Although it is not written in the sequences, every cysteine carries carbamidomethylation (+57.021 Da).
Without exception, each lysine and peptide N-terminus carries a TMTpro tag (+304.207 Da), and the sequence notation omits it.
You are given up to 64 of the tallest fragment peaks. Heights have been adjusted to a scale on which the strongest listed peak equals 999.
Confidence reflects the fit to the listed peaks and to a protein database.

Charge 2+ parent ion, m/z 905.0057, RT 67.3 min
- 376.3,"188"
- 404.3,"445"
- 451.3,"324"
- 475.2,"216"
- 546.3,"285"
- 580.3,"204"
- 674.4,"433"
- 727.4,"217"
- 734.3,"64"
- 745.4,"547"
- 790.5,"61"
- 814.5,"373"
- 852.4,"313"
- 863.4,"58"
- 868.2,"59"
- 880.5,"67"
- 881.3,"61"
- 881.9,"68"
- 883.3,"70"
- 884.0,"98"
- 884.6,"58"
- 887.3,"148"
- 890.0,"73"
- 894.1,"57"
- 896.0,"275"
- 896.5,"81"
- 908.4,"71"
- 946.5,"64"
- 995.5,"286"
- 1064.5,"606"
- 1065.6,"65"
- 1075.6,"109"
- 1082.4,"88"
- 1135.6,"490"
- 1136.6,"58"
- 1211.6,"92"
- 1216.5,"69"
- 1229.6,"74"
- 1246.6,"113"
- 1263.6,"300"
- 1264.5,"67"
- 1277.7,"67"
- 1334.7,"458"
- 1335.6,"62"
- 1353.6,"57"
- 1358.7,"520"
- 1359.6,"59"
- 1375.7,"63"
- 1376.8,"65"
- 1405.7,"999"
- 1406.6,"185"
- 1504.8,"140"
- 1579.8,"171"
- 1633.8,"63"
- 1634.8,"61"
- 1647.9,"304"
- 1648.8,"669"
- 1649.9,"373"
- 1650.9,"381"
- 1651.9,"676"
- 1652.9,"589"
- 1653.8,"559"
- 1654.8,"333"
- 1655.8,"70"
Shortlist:
#1 VAAQAYSSFEK - high
PTMs: only the fixed ones
Formula: C70[13C]14H131N15[15N]4O24
Precursor mass error: +0.2 ppm
Share of listed intensity explained: 57%
Cleavages seen: 10 of 10
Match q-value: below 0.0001
Protein: Iron-sulfur cluster assembly protein SufD (KY5_1845c, A0A291Q5V2)
Protein positions: 104-114
Organism: Streptomyces formicae
Neutral mass: 1807.997 Da
Identified fragments: 1405.7 y10; 1064.5 y6; 745.4 b5; 1358.7 b10; 1135.6 y7; 1334.7 y9; 404.3 b1; 674.4 b4; 814.5 y4; 451.3 y1; 1263.6 y8; 995.5 b7; 546.3 b3; 896.0 prec-H2O++; 727.4 y3; 475.2 b2; 580.3 y2; 376.3 a1; 1406.6 y10 isotope; 1246.6 y8-NH3; 1211.6 b9-H2O; 1082.4 b8; 1229.6 b9; 908.4 b6; 883.3 y5-H2O; 880.5 a6; 1264.5 y8 isotope; 1335.6 y9 isotope; 1359.6 b10 isotope; 1136.6 y7 isotope

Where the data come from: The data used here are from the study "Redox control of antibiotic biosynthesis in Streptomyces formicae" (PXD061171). The sample was sourced from Streptomyces formicae. The sample was digested using trypsin. The instrument was Orbitrap Eclipse, and the fragmentation method was CID. Fragments were measured at unit resolution, so match them within 0.5 m/z.